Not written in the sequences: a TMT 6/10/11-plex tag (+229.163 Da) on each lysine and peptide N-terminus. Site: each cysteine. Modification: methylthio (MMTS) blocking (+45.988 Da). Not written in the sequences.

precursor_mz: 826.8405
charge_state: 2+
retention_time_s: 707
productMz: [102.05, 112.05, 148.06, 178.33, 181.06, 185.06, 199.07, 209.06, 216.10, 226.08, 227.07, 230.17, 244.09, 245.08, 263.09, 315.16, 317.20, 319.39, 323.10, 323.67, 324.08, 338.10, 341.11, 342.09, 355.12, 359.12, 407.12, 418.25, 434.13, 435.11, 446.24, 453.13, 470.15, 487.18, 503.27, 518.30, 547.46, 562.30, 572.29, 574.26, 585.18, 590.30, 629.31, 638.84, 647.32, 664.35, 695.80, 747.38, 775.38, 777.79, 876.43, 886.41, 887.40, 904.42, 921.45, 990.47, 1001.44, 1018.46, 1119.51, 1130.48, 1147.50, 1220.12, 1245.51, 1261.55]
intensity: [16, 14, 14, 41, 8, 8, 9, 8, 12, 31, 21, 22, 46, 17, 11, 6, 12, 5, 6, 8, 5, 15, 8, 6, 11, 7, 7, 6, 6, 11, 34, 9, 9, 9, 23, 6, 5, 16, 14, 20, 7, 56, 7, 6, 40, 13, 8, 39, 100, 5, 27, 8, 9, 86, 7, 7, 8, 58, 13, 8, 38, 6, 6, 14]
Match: SEGSGQENENEDE
Match probability: 99%
Chemical formula: C60[13C]4H98N17[15N]O33
Error: +1.0 ppm
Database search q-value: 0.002
Source protein: DDB1- and CUL4-associated factor 6 (Dcaf6, Q9DC22)
Residues: 863-875
Fragment annotation:
ion	m/z
imm. E	102.05
y1	148.06
internal EN-CO	216.10
internal EN-H2O	226.08
whole tag	230.17
internal EN	244.09
y2-H2O	245.08
y2	263.09
b1	317.20
internal NED-H2O	341.11
internal NED	359.12
a2	418.25
b2	446.24
internal ENEN	487.18
b3	503.27
a4	562.30
b4-H2O	572.29
b4	590.30
b5-H2O	629.31
b5	647.32
a6	747.38
b6	775.38
a7	876.43
b7-H2O	886.41
b7-NH3	887.40
b7	904.42
a8	990.47
b8-NH3	1001.44
b8	1018.46
a9	1119.51
b9-NH3	1130.48
b9	1147.50
b10	1261.55

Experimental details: This one is from Mus musculus. Sample details: strain: C57BL/6J; material: quadriceps muscle; extract: TiO2 phosphopeptide enrichment (acetyl-lysine flow-through); sex: male; mixed groups: young, aged, aged + Corylin, pooled reference. Cleaved with trypsin. The mass spectrometer used for acquisition was Orbitrap Fusion Lumos.